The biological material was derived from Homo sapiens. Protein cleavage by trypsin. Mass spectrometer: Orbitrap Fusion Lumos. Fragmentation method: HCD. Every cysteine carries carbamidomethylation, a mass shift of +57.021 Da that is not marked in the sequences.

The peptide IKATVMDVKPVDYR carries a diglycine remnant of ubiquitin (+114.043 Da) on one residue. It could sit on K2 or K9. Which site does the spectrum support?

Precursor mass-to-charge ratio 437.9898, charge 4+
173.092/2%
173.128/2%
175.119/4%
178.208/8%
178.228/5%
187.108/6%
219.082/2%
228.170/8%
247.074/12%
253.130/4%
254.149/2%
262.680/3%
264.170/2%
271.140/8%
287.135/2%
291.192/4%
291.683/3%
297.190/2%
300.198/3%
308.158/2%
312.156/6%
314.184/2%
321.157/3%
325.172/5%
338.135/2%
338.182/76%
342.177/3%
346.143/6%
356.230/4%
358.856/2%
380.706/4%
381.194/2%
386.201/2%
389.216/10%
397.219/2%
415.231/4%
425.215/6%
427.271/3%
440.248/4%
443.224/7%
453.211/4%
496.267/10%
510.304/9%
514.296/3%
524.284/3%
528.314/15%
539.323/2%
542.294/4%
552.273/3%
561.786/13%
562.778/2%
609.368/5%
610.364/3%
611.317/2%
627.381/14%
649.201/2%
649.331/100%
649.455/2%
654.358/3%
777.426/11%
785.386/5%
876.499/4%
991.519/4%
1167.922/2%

With the modification at K2, the peptide reads IK[GG]ATVMDVKPVDYR. b4 at 528.314, y9++ at 561.786 and b5 at 627.381 can be matched with the modification on K2, but not with it on K9.

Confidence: almost certain
Peaks accounted for: 175.119: y1, 338.182: y2, 453.211: y3, 552.273: y4, 649.331: y5, 325.172: y5++, 777.426: y6, 389.216: y6++, 876.499: y7, 991.519: y8, 496.267: y8++, 561.786: y9++, 611.317: y10++, 356.230: b2, 427.271: b3, 528.314: b4, 627.381: b5, 321.157: y2-NH3, 380.706: y6-NH3++, 510.304: b4-H2O, 609.368: b5-H2O, 610.364: b5-NH3, 542.294: b9-NH3++, 173.092: AT internal, 219.082: MD-CO internal, 228.170: VK internal, 247.074: MD internal, 312.156: PVD internal, 314.184: K[GG]A internal, 346.143: VMD internal, 397.219: K[GG]AT-H2O internal, 415.231: K[GG]AT internal, 440.248: DVKP internal, 514.296: K[GG]ATV internal